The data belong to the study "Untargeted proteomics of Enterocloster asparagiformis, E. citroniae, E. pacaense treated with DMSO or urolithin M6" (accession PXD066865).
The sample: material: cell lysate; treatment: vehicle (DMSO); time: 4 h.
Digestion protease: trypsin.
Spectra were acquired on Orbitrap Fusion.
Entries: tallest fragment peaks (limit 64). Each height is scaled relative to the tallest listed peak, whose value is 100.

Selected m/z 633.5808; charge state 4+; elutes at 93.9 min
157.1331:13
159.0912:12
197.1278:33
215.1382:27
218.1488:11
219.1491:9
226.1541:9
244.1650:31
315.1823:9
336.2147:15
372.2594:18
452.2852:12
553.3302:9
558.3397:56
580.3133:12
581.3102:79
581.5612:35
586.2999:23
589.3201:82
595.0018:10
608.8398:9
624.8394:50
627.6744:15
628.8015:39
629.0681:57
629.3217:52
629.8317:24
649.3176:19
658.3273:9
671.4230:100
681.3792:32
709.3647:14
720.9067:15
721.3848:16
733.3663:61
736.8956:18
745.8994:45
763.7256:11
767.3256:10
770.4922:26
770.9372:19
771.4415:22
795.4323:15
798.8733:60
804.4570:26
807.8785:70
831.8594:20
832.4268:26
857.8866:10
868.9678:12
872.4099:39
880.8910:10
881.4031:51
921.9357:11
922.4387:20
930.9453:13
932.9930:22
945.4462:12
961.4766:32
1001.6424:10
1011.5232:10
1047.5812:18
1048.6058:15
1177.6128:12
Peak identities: 159.0912 -> Imm-W, 215.1382 -> a2, 226.1541 -> y2-H2O, 244.1650 -> y2, 315.1823 -> internal WK, 336.2147 -> y5^2, 372.2594 -> y3, 452.2852 -> b4-H2O, 553.3302 -> b5-H2O, 558.3397 -> y4, 608.8398 -> y10^2, 629.3217 -> p-NH3^4, 649.3176 -> b12-H2O^2, 658.3273 -> b12^2, 671.4230 -> y5, 763.7256 -> y20^3, 770.4922 -> y6, 798.8733 -> b15-H2O^2, 807.8785 -> b15^2, 872.4099 -> b16-H2O^2, 881.4031 -> b16^2, 921.9357 -> b17-H2O^2, 922.4387 -> b17-NH3^2, 930.9453 -> b17^2
Potential peptides:
1. EIKVTGEEGKEDPSDFVLWKPK (prob. 0.90)
PTMs: none
Monoisotopic mass: 2530.2955 Da
Intensity explained: 41%
Backbone bonds with an ion: 8 of 21
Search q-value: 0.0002
Measured neutral mass: 2530.294 Da
Order not fixed by the main ion series: E1-I2, K3-D12, P13-D15, P21-K22